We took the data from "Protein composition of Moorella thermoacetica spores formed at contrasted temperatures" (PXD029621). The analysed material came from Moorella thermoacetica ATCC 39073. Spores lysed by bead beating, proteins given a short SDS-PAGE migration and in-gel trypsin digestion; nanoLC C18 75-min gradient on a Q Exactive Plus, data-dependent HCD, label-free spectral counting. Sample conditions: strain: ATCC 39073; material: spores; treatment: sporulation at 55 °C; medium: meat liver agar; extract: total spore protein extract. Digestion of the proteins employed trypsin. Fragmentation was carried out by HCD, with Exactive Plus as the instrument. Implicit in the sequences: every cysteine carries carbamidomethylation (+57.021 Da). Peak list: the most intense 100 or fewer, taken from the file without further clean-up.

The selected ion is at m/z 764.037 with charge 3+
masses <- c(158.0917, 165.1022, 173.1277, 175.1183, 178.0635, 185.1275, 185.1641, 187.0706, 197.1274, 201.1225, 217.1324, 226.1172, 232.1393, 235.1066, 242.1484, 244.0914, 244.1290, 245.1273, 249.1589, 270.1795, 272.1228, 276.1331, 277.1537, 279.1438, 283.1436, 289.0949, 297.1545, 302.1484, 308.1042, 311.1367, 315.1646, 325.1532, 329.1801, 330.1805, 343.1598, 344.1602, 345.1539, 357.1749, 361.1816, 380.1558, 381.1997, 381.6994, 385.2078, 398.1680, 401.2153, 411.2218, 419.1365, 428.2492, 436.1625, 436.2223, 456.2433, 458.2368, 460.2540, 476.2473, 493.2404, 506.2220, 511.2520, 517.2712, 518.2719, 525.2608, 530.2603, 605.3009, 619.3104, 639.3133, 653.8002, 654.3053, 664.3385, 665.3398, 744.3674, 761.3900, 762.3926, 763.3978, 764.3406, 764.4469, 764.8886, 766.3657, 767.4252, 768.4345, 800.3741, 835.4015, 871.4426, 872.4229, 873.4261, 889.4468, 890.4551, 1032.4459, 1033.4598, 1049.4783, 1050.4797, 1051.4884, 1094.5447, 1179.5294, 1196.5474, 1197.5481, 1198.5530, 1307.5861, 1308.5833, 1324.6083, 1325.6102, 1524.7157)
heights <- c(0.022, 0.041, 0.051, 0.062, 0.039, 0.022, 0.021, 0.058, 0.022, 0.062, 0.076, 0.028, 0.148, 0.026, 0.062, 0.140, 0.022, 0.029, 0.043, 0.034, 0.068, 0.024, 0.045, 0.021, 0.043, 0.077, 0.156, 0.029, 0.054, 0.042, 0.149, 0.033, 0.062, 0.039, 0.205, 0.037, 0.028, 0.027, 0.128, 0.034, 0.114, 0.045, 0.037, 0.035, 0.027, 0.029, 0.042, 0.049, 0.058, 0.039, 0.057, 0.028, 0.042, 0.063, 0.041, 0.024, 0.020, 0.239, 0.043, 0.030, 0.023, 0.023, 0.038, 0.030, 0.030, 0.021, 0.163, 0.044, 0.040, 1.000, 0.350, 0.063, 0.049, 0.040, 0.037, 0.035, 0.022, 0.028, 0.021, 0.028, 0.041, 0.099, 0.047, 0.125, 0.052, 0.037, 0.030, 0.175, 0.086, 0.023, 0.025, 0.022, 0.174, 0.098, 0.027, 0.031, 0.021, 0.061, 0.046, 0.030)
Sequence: ADGVIYFSLQFCQPFGVEGR - 0.99
Chemical formula: C105H152N26O30S
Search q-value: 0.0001
Explained peaks: 158.0917 is y1-NH3; 173.1277 is int(SL-CO); 175.1183 is y1; 187.0706 is b2; 201.1225 is int(SL); 217.1324 is int(PF-CO); 226.1172 is int(QP); 232.1393 is y2; 235.1066 is int(FS); 242.1484 is int(LQ); 244.0914 is b3; 245.1273 is int(PF); 249.1589 is int(IY-CO); 270.1795 is int(GVI); 272.1228 is int(DGV); 276.1331 is int(QF); 277.1537 is int(IY); 283.1436 is int(YF-CO); 289.0949 is int(CQ); 302.1484 is int(PFG); 308.1042 is int(FC); 311.1367 is int(YF); 315.1646 is a4; 325.1532 is b4-H2O; 329.1801 is int(SLQ); 343.1598 is b4; 344.1602 is b4 isotope; 361.1816 is y3; 380.1558 is int(YFS-H2O); 381.1997 is y7²⁺; 381.6994 is y7²⁺ isotope; 385.2078 is int(DGVI); 398.1680 is int(YFS); 401.2153 is int(PFGV); 428.2492 is a5; 436.1625 is int(QFC); 436.2223 is y8-H2O²⁺; 456.2433 is b5; 460.2540 is y4; 476.2473 is int(FSLQ); 511.2520 is int(IYFS); 517.2712 is y5; 518.2719 is y5 isotope; 530.2603 is int(PFGVE); 619.3104 is b6; 653.8002 is y11-H2O²⁺; 654.3053 is y11-H2O²⁺ isotope; 664.3385 is y6; 665.3398 is y6 isotope; 744.3674 is y7-NH3; 761.3900 is y7; 762.3926 is y7 isotope; 763.3978 is y7 2nd isotope; 835.4015 is b8-H2O; 871.4426 is y8-H2O; 872.4229 is y8-NH3; 873.4261 is y8-NH3 isotope; 889.4468 is y8; 890.4551 is y8 isotope; 1032.4459 is y9-NH3; 1049.4783 is y9; 1050.4797 is y9 isotope; 1051.4884 is y9 2nd isotope; 1094.5447 is b10; 1179.5294 is y10-NH3; 1196.5474 is y10; 1197.5481 is y10 isotope; 1198.5530 is y10 2nd isotope; 1307.5861 is y11-NH3; 1308.5833 is y11-NH3 isotope; 1324.6083 is y11; 1325.6102 is y11 isotope; 1524.7157 is y13